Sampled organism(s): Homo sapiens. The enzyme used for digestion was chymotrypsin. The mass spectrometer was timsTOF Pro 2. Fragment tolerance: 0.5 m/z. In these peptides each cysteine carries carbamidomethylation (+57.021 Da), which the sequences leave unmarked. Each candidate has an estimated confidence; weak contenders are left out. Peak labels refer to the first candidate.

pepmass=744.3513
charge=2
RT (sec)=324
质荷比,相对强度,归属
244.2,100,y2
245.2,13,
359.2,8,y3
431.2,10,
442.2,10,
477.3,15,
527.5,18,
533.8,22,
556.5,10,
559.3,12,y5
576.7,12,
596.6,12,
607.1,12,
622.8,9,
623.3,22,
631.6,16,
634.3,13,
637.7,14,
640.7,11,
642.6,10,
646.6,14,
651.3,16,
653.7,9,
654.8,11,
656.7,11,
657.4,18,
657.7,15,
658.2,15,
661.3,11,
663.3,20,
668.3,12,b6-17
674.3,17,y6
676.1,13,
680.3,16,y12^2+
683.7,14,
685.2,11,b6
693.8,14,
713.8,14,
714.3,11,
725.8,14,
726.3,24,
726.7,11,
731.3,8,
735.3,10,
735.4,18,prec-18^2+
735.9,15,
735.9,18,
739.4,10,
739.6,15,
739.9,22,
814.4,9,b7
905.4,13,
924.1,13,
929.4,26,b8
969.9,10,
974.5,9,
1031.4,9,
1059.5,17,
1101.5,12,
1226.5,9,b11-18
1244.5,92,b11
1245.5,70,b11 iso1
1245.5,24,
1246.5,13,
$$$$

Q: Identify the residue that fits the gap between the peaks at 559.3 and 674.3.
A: Peak-to-peak difference 115.0; matches aspartate (D), residue mass 115.0.

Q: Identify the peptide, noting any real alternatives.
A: KRAAEEEDEADPK (firm)

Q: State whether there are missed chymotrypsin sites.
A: Zero missed sites.

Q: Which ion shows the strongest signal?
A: The ion y2 gives the peak at m/z 244.2; it corresponds to the last 2 residues (PK), charge 1+.

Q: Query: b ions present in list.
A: b6, b7, b8 and b11.